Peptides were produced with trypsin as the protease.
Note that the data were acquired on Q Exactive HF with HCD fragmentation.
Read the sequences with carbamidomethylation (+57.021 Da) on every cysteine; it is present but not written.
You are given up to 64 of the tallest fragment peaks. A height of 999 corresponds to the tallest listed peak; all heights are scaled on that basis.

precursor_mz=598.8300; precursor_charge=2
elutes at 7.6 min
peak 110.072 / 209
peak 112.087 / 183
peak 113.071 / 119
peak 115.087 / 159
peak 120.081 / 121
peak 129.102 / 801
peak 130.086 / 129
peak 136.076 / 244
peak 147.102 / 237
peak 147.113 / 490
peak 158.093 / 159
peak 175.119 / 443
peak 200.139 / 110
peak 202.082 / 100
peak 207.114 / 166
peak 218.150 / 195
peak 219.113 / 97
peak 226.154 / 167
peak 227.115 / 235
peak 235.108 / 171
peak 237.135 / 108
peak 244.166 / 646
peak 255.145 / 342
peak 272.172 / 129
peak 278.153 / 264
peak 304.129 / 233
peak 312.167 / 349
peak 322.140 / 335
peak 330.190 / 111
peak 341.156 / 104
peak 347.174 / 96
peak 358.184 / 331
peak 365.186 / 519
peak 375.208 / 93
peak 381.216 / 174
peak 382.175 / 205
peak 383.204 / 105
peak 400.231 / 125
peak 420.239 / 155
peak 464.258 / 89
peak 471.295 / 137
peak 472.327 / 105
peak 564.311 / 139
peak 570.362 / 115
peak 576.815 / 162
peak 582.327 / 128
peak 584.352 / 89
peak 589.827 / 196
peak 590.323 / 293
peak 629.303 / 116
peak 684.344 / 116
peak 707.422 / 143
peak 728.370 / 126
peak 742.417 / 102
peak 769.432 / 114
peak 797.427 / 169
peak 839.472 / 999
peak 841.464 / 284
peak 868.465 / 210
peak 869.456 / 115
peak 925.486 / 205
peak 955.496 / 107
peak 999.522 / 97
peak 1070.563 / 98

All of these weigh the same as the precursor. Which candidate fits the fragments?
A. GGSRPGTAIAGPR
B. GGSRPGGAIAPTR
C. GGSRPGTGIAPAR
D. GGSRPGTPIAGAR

The answer is A. Count of matched b and y ions: 13 for A, 6 for B, 7 for C and 7 for D.

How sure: 0.99
Fragment annotation:
* 112.087 = immonium R-NH3
* 158.093 = y(1)-NH3
* 175.119 = y(1)
* 202.082 = b(3)
* 255.145 = y(2)-NH3
* 272.172 = y(2)
* 312.167 = y(3)-NH3
* 330.190 = a(4)
* 341.156 = b(4)-NH3
* 358.184 = b(4)
* 383.204 = y(4)-NH3
* 400.231 = y(4)
* 420.239 = y(9)^2+
* 584.352 = y(6)
* 589.827 = precursor-H2O^2+
* 684.344 = b(8)
* 742.417 = y(8)
* 769.432 = a(9)
* 797.427 = b(9)
* 839.472 = y(9)
* 868.465 = b(10)
* 925.486 = b(11)